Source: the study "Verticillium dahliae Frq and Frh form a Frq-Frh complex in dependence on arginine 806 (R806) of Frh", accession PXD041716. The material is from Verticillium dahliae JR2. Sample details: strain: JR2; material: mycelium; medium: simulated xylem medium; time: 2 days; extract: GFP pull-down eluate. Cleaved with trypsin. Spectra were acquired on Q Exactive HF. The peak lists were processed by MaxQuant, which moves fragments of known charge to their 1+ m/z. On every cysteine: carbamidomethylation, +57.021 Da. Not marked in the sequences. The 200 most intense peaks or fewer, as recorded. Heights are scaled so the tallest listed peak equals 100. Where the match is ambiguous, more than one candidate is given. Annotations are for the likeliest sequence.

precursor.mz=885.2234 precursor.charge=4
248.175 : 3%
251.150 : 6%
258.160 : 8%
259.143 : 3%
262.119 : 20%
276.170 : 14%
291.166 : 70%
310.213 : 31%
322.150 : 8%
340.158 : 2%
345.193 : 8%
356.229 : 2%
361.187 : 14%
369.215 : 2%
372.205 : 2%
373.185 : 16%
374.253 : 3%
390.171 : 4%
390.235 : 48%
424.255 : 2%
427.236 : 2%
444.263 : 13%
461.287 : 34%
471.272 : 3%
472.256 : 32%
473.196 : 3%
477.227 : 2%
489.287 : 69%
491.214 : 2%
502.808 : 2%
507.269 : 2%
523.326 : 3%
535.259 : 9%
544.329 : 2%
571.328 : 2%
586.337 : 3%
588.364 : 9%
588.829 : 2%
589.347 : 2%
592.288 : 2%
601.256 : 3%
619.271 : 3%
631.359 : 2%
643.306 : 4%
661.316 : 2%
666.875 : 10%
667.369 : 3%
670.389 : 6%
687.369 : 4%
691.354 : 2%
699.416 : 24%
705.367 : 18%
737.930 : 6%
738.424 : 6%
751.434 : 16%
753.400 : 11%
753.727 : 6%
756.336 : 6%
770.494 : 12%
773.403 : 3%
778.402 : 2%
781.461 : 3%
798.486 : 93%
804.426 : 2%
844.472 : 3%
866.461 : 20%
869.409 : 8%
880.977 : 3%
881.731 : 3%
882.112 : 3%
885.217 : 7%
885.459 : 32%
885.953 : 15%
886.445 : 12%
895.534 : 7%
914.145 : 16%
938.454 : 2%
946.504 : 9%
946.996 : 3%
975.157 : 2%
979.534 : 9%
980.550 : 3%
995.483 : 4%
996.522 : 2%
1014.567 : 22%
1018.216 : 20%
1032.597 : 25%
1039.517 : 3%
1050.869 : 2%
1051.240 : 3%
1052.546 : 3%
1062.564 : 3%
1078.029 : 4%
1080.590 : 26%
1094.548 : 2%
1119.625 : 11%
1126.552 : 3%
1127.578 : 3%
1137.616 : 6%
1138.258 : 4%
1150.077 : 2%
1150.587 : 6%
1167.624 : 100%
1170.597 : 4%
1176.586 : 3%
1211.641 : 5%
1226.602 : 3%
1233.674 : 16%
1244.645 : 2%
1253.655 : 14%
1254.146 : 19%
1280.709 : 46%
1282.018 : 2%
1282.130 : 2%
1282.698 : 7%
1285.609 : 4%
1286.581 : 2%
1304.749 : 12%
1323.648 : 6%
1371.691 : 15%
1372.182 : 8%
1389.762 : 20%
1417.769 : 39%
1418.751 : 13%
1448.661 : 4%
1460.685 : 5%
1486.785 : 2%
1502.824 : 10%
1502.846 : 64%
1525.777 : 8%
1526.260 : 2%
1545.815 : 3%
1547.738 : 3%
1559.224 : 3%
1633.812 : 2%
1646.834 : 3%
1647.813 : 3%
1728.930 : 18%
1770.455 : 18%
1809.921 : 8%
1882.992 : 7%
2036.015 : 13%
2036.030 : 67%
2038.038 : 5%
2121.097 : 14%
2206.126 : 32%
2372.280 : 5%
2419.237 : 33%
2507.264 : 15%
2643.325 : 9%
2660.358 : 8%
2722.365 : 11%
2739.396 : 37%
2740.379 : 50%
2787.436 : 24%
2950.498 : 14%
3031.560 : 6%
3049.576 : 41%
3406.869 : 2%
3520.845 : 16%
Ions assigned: 1167.62 = y11, 798.49 = b7, 291.17 = y3, 489.29 = b4, 2036.03 = y18, 1502.85 = b15, 390.24 = y4, 1280.71 = y12, 3049.58 = b28, 1417.77 = y13, 461.29 = a4, 2419.24 = y23, 472.26 = b4-NH3, 2206.13 = y20, 310.21 = int VPI, 1080.59 = y10, 1032.60 = b9, 699.42 = b6, 2787.44 = b26, 1389.76 = b14, 866.46 = y8, 262.12 = int FN, 1254.15 = y24++ isotope, 1728.93 = b17, 1233.67 = b12, 751.43 = y7, 914.15 = y26+++, 373.19 = b3-NH3, 276.17 = b2, 361.19 = int FNV, 1253.66 = y24++, 2950.50 = b27, 2121.10 = b20, 770.49 = a7, 753.40 = b21+++, 1119.63 = b10, 2722.37 = y26-H2O, 666.88 = b13++, 979.53 = y9, 588.36 = y6, 535.26 = int PHSGGV, 946.50 = b18++, 2643.33 = y25, 1809.92 = y16, 258.16 = b2-H2O, 322.15 = int PHS, 895.53 = b8, 885.22 = precursor++++, 1150.59 = y11-NH3, 251.15 = int HL, 3031.56 = b28-H2O, 880.98 = precursor-NH3++++, 248.18 = a2, 1545.82 = y14, 471.27 = b4-H2O, 619.27 = int PEYTQ, 586.34 = b5, 781.46 = b7-NH3, 259.14 = b2-NH3, 1052.55 = b20-NH3++, 1244.65 = y24-H2O++, 424.26 = int NVPI, 491.21 = int PEYT, 631.36 = int PIVPHS, 372.21 = b3-H2O, 588.83 = b11++
Ranking: {"KFNVPIVPHSGGVGLPEYTQHLSTIDYVVVSGK": 0.99}
Calculated mass: 3536.8668 Da
Intensity explained: 69%
Protein match: Mandelate racemase/muconate lactonizing enzyme C-terminal domain-containing protein (BJF96_g3014, A0A2J8F7A9)
Residues: 349-381
Stretches of unproven order: K1-F2, N3-V4, P16-E17, S31-K33